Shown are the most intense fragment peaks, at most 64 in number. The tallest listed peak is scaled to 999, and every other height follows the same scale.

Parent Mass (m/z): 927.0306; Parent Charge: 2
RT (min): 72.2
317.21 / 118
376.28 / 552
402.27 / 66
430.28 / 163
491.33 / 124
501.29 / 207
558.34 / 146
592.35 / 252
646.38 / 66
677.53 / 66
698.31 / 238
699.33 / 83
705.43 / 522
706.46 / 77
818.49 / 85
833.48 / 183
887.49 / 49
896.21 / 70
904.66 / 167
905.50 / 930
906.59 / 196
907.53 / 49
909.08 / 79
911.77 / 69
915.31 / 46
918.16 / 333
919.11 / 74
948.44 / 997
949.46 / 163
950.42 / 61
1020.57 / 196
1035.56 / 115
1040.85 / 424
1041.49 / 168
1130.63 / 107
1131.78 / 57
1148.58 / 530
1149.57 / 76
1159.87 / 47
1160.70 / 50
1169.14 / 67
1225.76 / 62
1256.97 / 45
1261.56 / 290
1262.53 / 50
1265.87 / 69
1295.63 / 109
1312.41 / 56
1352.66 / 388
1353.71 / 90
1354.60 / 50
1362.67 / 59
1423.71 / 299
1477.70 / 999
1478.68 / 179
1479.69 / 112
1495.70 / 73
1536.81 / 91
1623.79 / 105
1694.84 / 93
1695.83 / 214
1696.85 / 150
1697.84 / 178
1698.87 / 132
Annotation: 376.28 = y(1) +K[TMT6plex], 491.33 = y(2) +D, 592.35 = y(3) +T, 818.49 = y(5) +IL, 905.50 = y(6) +S, 1020.57 = y(7) +D, 1148.58 = y(8) +Q, 1295.63 = y(9) +F, 1352.66 = y(10) +G, 1423.71 = y(11) +A, 1536.81 = y(12) +L, 317.21 = b(1) +[TMT6plex]-S, 430.28 = b(2) +L, 501.29 = b(3) +A, 558.34 = b(4) +G, 833.48 = b(6) +FQ, 948.44 = b(7) +D, 1035.56 = b(8) +S, 1261.56 = b(10) +IL, 1362.67 = b(11) +T, 1477.70 = b(12) +D, 887.49 = y(6)-H2O, 402.27 = a(2), 677.53 = a(5), 705.43 = y(4) or b(5), 1130.63 = y(8)-H2O or b(9)-H2O, 918.16 = p-H2O++, 906.59 = y(6) iso1, 949.46 = b(7) iso1, 1149.57 = y(8) iso1, 1262.53 = b(10) iso1, 1353.71 = y(10) iso1, 1478.68 = b(12) iso1
Best match: [TMT6plex]-SLAGFQDSILTDK[TMT6plex]
Confidence in the match: 99%
Mods: a TMT 6/10/11-plex tag on the N-terminus and a TMT 6/10/11-plex tag on K13 | Precursor mass error: +6.4 ppm | Intensity explained: 73% | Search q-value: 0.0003 | Protein: Conserved oligomeric Golgi complex subunit 7 (Cog7, Q3UM29) | Location: 509-521 | Measured neutral mass: 1852.047 Da | Residues the ladder does not order: none

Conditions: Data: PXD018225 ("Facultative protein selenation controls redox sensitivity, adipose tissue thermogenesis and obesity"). Organism of origin: Mus musculus. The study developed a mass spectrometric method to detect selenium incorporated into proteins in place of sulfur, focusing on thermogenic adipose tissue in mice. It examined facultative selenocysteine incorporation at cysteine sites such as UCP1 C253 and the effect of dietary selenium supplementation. Protein digestion was performed with trypsin. Instrument: LTQ Orbitrap Velos, CID. Fragment tolerance: 0.5 m/z.